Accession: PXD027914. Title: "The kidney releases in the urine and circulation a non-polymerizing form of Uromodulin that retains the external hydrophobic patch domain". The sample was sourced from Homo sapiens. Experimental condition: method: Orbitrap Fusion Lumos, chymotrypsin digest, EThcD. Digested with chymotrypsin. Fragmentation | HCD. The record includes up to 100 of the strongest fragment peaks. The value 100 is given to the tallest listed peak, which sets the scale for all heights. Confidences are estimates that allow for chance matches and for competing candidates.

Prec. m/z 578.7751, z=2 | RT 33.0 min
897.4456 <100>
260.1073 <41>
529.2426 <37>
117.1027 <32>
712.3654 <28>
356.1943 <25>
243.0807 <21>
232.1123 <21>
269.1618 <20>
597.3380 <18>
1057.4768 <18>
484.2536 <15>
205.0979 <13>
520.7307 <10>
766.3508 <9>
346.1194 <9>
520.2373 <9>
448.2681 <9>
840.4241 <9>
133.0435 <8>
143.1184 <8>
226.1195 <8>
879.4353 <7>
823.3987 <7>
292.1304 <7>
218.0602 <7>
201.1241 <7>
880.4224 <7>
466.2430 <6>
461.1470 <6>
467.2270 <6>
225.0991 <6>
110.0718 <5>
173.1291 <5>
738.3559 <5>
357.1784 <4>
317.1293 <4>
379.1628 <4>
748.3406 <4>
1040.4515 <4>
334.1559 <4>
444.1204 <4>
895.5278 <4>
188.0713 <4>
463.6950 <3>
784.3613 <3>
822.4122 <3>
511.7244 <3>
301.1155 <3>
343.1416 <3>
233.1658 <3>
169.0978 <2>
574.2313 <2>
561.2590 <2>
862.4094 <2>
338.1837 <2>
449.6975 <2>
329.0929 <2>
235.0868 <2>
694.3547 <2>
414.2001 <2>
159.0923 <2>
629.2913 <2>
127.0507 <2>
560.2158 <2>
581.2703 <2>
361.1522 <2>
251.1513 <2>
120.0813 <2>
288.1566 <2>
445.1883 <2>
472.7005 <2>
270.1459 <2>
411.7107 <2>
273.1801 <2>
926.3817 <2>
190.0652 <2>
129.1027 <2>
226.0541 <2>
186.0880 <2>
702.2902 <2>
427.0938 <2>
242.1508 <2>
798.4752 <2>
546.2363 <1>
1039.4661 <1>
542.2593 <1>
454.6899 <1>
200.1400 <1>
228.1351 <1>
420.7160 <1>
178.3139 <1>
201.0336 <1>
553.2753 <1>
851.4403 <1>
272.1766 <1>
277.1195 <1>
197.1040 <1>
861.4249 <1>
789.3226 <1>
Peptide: VC[Carbamidomethyl]GQDLQSHL (confidence 99%)
Precursor mass error: +1.2 ppm; Intensity explained: 68%; Bond coverage: 8 of 9; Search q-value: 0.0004; From protein: Pro-epidermal growth factor (EGF, P01133); Protein positions: 329-338; Termini: one end was not made by the enzyme; Residues whose order the peaks leave open: H9-L10
Explained peaks: {"y2": 269.1618, "y3": 356.1943, "y4": 484.2536, "y5": 597.3380, "y6": 712.3654, "y7": 840.4241, "y7^2+": 420.7160, "y8": 897.4456, "y9": 1057.4768, "y9^2+": 529.2426, "b2": 260.1073, "b3": 317.1293, "b4": 445.1883, "b5": 560.2158, "y2-18": 251.1513, "y3-18": 338.1837, "y4-18": 466.2430, "y4-17": 467.2270, "y6-18": 694.3547, "y7-18": 822.4122, "y7-17": 823.3987, "y7-18^2+": 411.7107, "y8-18": 879.4353, "y8-17": 880.4224, "y9-18": 1039.4661, "y9-17": 1040.4515, "y9-18^2+": 520.2373, "y9-17^2+": 520.7307, "a2": 232.1123, "int. GQ": 186.0880, "int. C[Carbamidomethyl]G-28": 190.0652, "int. SH-28": 197.1040, "int. C[Carbamidomethyl]G": 218.0602, "int. SH": 225.0991, "int. LQ": 242.1508, "int. GQD": 301.1155, "int. C[Carbamidomethyl]GQ": 346.1194, "int. QDL": 357.1784, "int. GQDL": 414.2001, "int. C[Carbamidomethyl]GQD": 461.1470, "imm. H": 110.0718, "imm. C(cam)": 133.0435}